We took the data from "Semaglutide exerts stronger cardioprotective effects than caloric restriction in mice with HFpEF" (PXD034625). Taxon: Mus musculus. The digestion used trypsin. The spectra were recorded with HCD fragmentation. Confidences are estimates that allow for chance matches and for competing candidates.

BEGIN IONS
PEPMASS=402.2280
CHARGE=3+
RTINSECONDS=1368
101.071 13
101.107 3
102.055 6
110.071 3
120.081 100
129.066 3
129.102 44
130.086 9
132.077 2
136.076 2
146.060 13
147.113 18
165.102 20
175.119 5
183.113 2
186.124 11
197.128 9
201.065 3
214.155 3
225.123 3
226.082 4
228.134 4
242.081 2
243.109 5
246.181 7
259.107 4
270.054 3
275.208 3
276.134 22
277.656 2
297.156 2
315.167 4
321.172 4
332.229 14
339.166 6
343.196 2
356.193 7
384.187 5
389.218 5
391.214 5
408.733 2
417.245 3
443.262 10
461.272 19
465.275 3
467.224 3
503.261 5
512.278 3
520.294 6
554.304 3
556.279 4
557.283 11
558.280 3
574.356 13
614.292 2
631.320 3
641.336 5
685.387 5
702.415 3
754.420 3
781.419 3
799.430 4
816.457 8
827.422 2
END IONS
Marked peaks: 147.113 [y1 +K]; 275.208 [y2 +K]; 332.229 [y3 +G]; 461.272 [y4 +E]; 574.356 [y5 +L]; 702.415 [y6 +Q]; 816.457 [y7 +N]; 408.733 [y7^2+]; 465.275 [y8^2+ +L]; 276.134 [b2 +FQ]; 389.218 [b3 +L]; 503.261 [b4 +N]; 631.320 [b5 +Q]; 129.102 [y1-18]; 130.086 [y1-17]; 443.262 [y4-18]; 685.387 [y6-17]; 343.196 [y6-17^2+]; 799.430 [y7-17]; 520.294 [y9-18^2+]; 259.107 [b2-17]; 614.292 [b5-17]; 186.124 [int(GK)]; 228.134 [int(LN)]; 243.109 [int(NQ)]; 297.156 [int(EGK-18)]; 315.167 [int(EGK)]; 356.193 [int(QLN)]; 101.071 [immonium Q]; 101.107 [immonium K]; 102.055 [immonium E]; 120.081 [immonium F]
Likeliest peptide: FQLNQLEGKK (prob. 99%)
Molecular formula: C54H89N15O16 | Calculated monoisotopic mass: 1203.6612 Da | Explained intensity: 70% | Bond coverage: 8 of 9 | Measured neutral mass: 1203.662 Da